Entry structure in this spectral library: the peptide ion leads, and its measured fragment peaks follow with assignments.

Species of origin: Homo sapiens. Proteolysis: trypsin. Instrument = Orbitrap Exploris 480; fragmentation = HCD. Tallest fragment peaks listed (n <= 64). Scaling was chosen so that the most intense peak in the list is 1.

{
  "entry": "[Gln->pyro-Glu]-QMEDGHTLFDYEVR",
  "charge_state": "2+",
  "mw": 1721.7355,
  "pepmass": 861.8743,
  "peaks": [[110.071,0.763,"immonium H"],[120.080,0.250,"immonium F"],[129.102,0.265],[130.086,0.106],[136.075,0.207,"immonium Y"],[143.118,0.099],[147.112,0.132],[158.092,0.093,"y1-NH3"],[159.112,0.075],[167.093,0.111],[171.113,0.073],[173.129,0.097],[175.118,0.576,"y1"],[195.090,0.134],[200.103,0.072],[201.123,0.091],[215.139,0.096,"int(TL)"],[230.113,0.117],[239.114,0.077,"int(HT)"],[244.165,0.092],[257.161,0.093,"y2-NH3"],[274.186,0.623,"y2"],[296.134,0.088,"int(GHT)"],[297.120,0.083],[403.229,0.086,"y3"],[555.206,0.082,"int(FDYE)"],[566.290,0.758,"y4"],[573.326,0.111],[581.287,0.187,"y9-H2O^2"],[590.291,0.125,"y9^2"],[609.800,0.103,"y10-H2O^2"],[618.804,0.068,"y10^2"],[633.308,0.114],[635.215,0.123],[653.231,0.512,"a6"],[676.322,0.073,"y11^2"],[681.227,0.345,"b6"],[681.334,0.162],[682.215,0.119],[736.271,0.092],[738.242,0.117],[746.393,0.240],[754.287,0.110],[764.262,0.187,"b7-H2O"],[782.272,0.334,"b7"],[828.387,0.620,"y6"],[843.872,0.080],[844.386,0.073],[852.869,0.477,"precursor-H2O^2"],[859.477,0.108],[877.345,0.158,"b8-H2O"],[893.470,0.080],[895.373,0.119],[941.470,0.744,"y7"],[987.526,0.132],[1024.503,0.097,"y8-H2O"],[1042.518,1.000,"y8"],[1139.442,0.076,"b10-H2O"],[1150.603,0.124],[1157.460,0.176,"b10"],[1180.569,0.069],[1236.604,0.088,"y10"],[1279.636,0.082],[1431.563,0.068,"b12-H2O"]]
}
ID confidence: almost certain